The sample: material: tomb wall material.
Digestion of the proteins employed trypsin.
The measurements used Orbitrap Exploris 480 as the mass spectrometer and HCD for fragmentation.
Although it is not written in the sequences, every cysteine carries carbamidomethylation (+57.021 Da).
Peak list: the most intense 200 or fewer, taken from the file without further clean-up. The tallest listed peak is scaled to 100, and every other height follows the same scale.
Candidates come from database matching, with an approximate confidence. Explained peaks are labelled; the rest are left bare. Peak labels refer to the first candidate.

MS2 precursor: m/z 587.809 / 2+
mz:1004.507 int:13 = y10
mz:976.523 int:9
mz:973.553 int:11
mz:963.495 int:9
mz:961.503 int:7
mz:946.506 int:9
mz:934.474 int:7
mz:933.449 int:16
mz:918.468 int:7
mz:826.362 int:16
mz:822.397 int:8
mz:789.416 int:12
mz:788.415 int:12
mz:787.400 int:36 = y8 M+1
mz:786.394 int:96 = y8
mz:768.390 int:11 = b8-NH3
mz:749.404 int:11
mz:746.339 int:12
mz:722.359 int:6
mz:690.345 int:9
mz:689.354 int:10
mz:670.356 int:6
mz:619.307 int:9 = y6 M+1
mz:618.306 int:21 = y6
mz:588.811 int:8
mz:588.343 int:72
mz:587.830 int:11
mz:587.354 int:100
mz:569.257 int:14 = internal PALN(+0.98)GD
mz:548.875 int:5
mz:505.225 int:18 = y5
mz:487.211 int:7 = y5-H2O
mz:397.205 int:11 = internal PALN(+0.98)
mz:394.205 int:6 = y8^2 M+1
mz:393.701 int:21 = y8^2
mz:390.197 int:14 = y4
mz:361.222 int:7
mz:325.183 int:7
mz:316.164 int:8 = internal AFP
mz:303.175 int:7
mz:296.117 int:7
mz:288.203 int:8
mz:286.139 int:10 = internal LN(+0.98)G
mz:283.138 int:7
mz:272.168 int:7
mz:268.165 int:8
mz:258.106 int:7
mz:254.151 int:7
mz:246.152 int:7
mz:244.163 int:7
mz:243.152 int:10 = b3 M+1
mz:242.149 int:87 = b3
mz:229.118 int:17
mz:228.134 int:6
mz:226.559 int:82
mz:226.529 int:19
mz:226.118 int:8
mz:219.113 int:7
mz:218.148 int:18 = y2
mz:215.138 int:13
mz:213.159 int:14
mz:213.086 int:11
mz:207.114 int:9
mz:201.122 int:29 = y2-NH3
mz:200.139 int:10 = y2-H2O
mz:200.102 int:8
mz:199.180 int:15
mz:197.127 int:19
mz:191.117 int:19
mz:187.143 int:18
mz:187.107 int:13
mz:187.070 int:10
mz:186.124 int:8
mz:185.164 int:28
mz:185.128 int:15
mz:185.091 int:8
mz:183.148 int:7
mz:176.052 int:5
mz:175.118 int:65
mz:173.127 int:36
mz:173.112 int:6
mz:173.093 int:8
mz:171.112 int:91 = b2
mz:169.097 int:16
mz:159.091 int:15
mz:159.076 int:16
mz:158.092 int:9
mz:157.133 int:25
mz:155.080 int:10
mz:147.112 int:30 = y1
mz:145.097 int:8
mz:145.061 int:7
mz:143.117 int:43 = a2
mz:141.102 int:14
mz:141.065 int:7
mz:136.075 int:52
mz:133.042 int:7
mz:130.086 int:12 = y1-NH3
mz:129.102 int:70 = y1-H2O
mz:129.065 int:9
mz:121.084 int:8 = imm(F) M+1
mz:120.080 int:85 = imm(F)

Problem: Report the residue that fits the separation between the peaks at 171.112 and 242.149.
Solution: Gap 71.037: alanine (A), residue mass 71.037.

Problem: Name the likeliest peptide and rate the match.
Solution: VAAFPALN(+0.98)GDAK
Match probability: 99%

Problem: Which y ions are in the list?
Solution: y1, y2, y4, y5, y6, y8 and y10.